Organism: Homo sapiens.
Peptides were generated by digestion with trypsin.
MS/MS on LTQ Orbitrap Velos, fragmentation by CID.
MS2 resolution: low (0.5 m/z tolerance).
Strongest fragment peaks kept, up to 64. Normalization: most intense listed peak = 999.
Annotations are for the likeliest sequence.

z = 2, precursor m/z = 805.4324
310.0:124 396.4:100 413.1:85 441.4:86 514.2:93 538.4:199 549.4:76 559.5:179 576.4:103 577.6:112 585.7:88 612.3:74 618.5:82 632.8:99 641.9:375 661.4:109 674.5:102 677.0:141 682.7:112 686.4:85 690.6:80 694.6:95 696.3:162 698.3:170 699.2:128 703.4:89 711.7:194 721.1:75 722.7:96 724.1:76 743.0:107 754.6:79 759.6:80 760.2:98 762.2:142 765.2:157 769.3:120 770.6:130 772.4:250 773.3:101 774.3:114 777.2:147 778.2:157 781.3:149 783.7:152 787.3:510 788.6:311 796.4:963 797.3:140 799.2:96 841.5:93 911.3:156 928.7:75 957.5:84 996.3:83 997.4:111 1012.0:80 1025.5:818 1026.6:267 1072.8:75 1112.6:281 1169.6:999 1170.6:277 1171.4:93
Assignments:
  441.4 b4
  538.4 y4
  641.9 y12^2+
  694.6 y6
  796.4 p-H2O^2+
  841.5 y7
  928.7 y8
  1025.5 y9
  1026.6 y9 isotope
  1072.8 b11
  1112.6 y10
  1169.6 y11
  1170.6 y11 isotope
Possible identities: {"ITILGSPSM(ox)GVYLSR": "confident, 99%"}
Elemental formula: C71H120N18O22S
Theoretical neutral mass: 1608.8545 Da
Matched intensity: 42%
Backbone bonds with an ion: 8 of 14
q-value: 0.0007
Protein's organism: Homo sapiens
Observed mass: 1608.850 Da
Order not shown by the fragments: I1-I3, G10-V11, Y12-R15